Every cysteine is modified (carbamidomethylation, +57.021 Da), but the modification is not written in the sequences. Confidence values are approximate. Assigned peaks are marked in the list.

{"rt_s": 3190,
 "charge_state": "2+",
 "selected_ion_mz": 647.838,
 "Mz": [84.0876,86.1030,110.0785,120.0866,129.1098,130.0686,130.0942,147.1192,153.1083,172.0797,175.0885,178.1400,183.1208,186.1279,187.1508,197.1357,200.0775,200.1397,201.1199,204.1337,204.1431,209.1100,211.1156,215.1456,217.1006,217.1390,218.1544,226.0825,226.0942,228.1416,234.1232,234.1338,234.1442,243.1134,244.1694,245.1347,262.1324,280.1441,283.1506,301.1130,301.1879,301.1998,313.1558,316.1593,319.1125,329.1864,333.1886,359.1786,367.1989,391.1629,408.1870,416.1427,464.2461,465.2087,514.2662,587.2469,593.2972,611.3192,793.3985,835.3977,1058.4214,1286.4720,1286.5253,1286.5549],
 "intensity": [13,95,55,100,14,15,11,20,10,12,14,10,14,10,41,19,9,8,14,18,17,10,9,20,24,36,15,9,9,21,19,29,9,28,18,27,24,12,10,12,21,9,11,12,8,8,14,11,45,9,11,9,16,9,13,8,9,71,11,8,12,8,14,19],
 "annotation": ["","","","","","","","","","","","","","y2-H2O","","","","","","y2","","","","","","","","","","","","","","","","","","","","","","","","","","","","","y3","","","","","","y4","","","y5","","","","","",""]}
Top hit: ITLNQNPFYGK 0.99
Elemental formula: C60H91N15O17
Theoretical neutral mass: 1293.6717 Da
Bonds covered: 4 of 10
Precursor neutral mass: 1293.661 Da

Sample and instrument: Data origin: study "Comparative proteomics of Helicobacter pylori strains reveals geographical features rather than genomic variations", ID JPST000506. Sample details: organism: Helicobacter pylori. Protease used: trypsin.